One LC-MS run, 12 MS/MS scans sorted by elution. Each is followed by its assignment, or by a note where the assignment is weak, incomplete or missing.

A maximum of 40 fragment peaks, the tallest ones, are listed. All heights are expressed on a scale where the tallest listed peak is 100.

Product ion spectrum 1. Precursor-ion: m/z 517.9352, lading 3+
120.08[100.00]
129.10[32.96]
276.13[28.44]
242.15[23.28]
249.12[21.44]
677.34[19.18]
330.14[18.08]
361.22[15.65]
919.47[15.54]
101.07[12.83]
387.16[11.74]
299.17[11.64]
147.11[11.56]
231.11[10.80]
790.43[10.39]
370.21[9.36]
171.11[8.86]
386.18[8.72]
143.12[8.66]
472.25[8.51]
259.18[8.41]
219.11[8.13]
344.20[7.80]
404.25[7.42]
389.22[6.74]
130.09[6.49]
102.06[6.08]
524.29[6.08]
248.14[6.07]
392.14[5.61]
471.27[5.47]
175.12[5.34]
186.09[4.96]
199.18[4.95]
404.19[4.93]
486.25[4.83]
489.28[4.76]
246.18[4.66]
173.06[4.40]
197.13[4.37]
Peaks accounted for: none
Sequence: unidentified

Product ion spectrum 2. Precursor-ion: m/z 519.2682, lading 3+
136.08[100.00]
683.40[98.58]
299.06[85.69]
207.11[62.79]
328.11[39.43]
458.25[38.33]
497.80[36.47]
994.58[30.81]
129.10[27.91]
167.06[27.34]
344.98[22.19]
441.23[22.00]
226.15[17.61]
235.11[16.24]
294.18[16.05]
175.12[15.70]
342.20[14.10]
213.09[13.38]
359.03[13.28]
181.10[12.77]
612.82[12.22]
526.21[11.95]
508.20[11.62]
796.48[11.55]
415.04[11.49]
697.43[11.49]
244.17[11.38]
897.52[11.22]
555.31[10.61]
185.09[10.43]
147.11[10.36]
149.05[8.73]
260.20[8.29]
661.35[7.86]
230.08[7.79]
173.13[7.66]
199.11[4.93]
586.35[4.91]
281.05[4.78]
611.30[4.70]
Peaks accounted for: none
Sequence: unknown

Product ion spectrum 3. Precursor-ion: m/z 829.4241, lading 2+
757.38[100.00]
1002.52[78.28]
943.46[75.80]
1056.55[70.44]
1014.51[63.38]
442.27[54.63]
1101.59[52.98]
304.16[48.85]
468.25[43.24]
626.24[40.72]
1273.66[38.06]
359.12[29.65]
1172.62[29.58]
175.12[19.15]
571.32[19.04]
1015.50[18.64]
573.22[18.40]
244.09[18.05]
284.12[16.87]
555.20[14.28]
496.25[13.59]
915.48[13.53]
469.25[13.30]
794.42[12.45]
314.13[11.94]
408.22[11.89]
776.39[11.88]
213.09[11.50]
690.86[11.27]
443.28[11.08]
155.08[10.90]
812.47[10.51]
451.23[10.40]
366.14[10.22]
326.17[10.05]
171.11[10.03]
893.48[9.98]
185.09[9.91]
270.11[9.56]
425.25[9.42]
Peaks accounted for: none
Sequence: no reliable match

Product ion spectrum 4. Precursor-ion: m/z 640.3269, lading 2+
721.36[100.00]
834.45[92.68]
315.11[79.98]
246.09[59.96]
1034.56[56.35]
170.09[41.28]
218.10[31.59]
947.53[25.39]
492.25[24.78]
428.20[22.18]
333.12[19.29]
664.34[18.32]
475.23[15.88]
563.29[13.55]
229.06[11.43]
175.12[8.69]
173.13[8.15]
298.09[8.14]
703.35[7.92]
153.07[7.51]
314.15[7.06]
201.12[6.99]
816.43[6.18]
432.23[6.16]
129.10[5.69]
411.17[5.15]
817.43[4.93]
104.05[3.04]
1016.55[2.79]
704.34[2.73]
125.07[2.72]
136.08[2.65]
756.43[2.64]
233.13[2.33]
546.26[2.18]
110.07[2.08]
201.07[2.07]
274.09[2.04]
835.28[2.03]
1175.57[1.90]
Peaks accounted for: none
Sequence: unknown

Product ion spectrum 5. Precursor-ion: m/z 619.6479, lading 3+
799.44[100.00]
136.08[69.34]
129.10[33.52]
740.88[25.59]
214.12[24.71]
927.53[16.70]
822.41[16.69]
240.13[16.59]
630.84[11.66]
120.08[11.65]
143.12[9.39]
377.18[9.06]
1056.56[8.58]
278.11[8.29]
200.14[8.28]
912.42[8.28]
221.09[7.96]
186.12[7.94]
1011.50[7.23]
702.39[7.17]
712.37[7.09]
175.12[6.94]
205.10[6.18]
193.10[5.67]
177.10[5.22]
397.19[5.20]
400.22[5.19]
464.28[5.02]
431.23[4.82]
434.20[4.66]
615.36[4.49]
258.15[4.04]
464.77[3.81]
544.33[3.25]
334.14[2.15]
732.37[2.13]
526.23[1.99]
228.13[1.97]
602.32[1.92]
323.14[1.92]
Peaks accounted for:
y1	175.12
y3	431.23
y4	544.33
y5	615.36
y6	702.39
y7	799.44
y7(2+)	400.22
y8	927.53
y8(2+)	464.28
y10(2+)	602.32
y11(2+)	630.84
y12(2+)	712.37
y13(2+)	740.88
y14(2+)	822.41
b2	214.12
b3	377.18
b4	434.20
y13-NH3(2+)	732.37
a2	186.12
int GF-CO	177.10
int YG-CO	193.10
int GF	205.10
int YG	221.09
int EK-H2O	240.13
int EK	258.15
int GYG	278.11
int GFE	334.14
immonium F	120.08
immonium Y	136.08
Sequence: [Carbamyl]-GIYGYGFEKPSAIQQR
Match probability: 85%
Competing matches: none in contention
Modified residues: carbamylation on the N-terminus; Formula: C84H125N23O25; Theoretical neutral mass: 1855.9217 Da

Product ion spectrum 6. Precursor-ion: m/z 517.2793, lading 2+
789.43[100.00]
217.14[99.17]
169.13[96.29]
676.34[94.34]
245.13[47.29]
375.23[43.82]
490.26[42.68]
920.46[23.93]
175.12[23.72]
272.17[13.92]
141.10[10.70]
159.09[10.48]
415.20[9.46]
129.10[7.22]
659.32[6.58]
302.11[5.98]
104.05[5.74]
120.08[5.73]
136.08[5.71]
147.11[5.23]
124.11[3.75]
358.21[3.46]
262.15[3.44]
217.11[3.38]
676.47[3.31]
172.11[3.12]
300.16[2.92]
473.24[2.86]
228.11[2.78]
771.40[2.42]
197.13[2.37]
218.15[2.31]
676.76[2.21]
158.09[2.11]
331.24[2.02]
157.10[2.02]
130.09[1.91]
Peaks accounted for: none
Sequence: none found

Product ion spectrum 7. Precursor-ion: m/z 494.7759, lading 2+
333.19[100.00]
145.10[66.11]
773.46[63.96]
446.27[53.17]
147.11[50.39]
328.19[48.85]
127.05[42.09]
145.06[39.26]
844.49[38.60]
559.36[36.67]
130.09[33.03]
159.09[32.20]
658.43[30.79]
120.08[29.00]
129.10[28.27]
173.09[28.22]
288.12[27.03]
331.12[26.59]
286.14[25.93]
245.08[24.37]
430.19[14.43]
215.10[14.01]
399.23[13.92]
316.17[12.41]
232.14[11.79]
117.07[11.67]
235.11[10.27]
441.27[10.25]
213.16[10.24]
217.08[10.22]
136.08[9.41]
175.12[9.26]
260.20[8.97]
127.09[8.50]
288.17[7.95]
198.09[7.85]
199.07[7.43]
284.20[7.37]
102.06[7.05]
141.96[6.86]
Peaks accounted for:
y1	147.11
y2	333.19
y3	446.27
y4	559.36
y5	658.43
y6	773.46
y7	844.49
b1	145.06
b3	331.12
b4	430.19
y1-H2O	129.10
y1-NH3	130.09
y2-NH3	316.17
b2-H2O	198.09
a1	117.07
int VL	213.16
int DV	215.10
int ADV	286.14
int DVL	328.19
int ADVL	399.23
int DVLL	441.27
immonium W	159.09
Sequence: [Carbamyl]-TADVLLWK
Match probability: 90%
Competing matches: none in contention
Modified residues: carbamylation on the N-terminus; Formula: C46H73N11O13; Theoretical neutral mass: 987.5389 Da

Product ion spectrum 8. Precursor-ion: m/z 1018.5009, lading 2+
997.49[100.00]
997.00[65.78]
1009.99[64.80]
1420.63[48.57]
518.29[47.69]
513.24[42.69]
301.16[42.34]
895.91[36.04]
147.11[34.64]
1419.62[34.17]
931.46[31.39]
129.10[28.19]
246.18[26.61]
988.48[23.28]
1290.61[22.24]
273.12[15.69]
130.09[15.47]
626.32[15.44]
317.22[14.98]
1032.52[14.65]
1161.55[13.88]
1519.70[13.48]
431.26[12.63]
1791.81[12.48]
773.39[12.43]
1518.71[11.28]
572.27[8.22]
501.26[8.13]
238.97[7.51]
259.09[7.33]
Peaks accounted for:
y1	147.11
y2	246.18
y3	317.22
y4	431.26
y5	518.29
b2	301.16
b4	513.24
b5	626.32
b6	773.39
b8	931.46
b9	1032.52
b10	1161.55
b13	1518.71
b16(2+)	895.91
y1-H2O	129.10
y1-NH3	130.09
b10-H2O(2+)	572.27
precursor-NH3(2+)	1009.99
int EE	259.09
int SNA	273.12
Sequence: [Carbamyl]-TRPDIFGTTEEEVSNAVK
Match probability: 80%
Competing matches: none in contention

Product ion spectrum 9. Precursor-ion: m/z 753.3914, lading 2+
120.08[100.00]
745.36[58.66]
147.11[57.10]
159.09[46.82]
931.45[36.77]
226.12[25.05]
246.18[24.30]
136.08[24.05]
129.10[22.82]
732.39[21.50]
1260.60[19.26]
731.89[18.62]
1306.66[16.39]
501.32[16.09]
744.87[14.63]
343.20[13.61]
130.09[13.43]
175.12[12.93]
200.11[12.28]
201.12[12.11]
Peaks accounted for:
y1	147.11
y2	246.18
y11	1306.66
b1	200.11
b6	745.36
b7	931.45
b10	1260.60
y1-H2O	129.10
y1-NH3	130.09
precursor-NH3(2+)	744.87
int LS	201.12
immonium F	120.08
immonium W	159.09
Sequence: [Carbamyl]-RPEFTAWLSEVK
Match probability: 40%
Competing matches: none in contention

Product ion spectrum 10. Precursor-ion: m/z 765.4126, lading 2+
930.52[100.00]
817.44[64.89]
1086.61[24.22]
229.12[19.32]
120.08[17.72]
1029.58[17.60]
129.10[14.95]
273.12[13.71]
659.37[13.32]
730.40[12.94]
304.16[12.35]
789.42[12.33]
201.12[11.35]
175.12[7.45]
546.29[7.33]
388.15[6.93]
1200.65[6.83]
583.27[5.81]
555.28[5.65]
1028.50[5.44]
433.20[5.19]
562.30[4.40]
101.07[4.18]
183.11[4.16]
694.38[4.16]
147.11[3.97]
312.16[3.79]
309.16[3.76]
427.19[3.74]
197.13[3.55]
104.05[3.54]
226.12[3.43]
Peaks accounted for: none
Sequence: none found

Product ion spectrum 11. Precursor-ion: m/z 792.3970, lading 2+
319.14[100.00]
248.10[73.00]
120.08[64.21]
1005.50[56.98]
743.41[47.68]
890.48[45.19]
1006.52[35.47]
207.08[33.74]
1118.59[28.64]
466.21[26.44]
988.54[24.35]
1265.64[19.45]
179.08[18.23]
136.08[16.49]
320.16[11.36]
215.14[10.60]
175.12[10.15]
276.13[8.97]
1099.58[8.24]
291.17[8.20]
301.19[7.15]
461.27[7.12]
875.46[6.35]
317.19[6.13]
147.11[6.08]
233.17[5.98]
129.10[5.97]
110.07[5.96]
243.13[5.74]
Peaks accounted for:
y1	175.12
y3	317.19
y7	743.41
y8	890.48
y9	1005.50
y10	1118.59
b2	248.10
b3	319.14
b4	466.21
immonium F	120.08
Sequence: [Carbamyl]-GFAFIDFPTVEAAR
Match probability: 85%
Competing matches: none in contention
Modified residues: carbamylation on the N-terminus; Formula: C74H106N18O21; Theoretical neutral mass: 1582.7780 Da

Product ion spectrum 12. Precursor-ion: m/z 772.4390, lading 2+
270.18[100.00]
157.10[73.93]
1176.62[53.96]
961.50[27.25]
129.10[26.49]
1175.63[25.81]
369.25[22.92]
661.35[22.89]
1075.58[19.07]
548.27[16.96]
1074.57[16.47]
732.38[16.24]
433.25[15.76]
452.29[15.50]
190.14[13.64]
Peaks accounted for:
y4	433.25
y5	548.27
y6	661.35
y7	732.38
y9	961.50
y10	1074.57
y11	1175.63
b1	157.10
b2	270.18
b3	369.25
b4-H2O	452.29
a1	129.10
y10+i	1075.58
Sequence: [Carbamyl]-ILVTLTQALDSQAK
Match probability: 90%
Competing matches: none in contention
Modified residues: carbamylation on the N-terminus; Formula: C67H118N18O23; Theoretical neutral mass: 1542.8617 Da

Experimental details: Digestion was done with trypsin. Analysis was carried out on Q Exactive.